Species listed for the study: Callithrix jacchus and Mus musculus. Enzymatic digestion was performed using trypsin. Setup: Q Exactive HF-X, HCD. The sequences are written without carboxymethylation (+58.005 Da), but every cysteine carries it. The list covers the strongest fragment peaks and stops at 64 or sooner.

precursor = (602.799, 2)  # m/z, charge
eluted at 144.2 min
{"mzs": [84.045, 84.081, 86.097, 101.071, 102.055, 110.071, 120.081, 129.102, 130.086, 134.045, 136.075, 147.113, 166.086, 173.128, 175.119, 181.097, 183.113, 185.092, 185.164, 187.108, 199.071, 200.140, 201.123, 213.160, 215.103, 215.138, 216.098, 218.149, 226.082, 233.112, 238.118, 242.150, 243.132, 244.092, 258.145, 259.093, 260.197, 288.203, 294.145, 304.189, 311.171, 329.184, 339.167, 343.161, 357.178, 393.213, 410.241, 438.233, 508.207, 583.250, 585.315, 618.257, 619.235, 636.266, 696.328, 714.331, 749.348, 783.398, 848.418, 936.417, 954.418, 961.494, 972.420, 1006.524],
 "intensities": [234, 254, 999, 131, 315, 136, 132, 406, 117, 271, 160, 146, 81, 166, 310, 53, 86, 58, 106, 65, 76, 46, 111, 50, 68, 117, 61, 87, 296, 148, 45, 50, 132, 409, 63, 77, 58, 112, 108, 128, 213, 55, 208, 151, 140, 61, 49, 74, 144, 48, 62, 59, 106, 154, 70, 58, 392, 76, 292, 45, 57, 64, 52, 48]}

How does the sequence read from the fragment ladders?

With a charge of 2+, the precursor at m/z 602.799 amounts to 1203.583 Da as a neutral molecule.

y ladder, starting at 19.018 for water plus a proton, read from the C-terminus:
y1 147.113: +128.095 = K
y2 218.149: +71.036 = A
y4 508.207: +290.058 = maybe C(+58.01) + E; order not shown
y5 636.266: +128.059 = Q
y6 749.348: +113.082 = L/I
y7 848.418: +99.070 = V
y8 961.494: +113.076 = L/I
Step from the last y ion to MH+: 243.10 = maybe D + Q, or E + N, or G + W; order not shown

b series from the N-terminal end, starting value H+ (1.007):
b2 244.092: +243.085 = maybe D + Q, or E + N, or G + W; order not shown
b3 357.178: +113.086 = L/I

These singly charged ions give only part of the sequence: {243.085}LVLQ{290.058}AK. L stands for leucine or isoleucine, which have the same mass.

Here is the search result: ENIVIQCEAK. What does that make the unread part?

243.085 = EN (calculated 243.086)
290.058 = C[Carboxymethyl]E (calculated 290.057)
Calculated mass 1203.581 Da; observed 1203.583 Da.

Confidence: near certain
Fragment matches:
* 86.097 = L/I immonium
* 244.092 = b2
* 129.102 = y1-H2O
* 749.348 = y6
* 102.055 = a1
* 226.082 = b2-H2O
* 848.418 = y7
* 84.081 = K-NH3 immonium
* 84.045 = E-H2O immonium
* 339.167 = b3-H2O
* 636.266 = y5
* 147.113 = y1
* 508.207 = y4
* 357.178 = b3
* 101.071 = Q immonium
* 130.086 = y1-NH3
* 201.123 = y2-NH3
* 185.164 = IV-CO internal
* 619.235 = y5-NH3
* 218.149 = y2
* 438.233 = b4-H2O
* 961.494 = y8
* 216.098 = a2
* 618.257 = y5-H2O
* 329.184 = a3
* 242.150 = IQ internal
* 213.160 = IV internal
* 200.140 = y2-H2O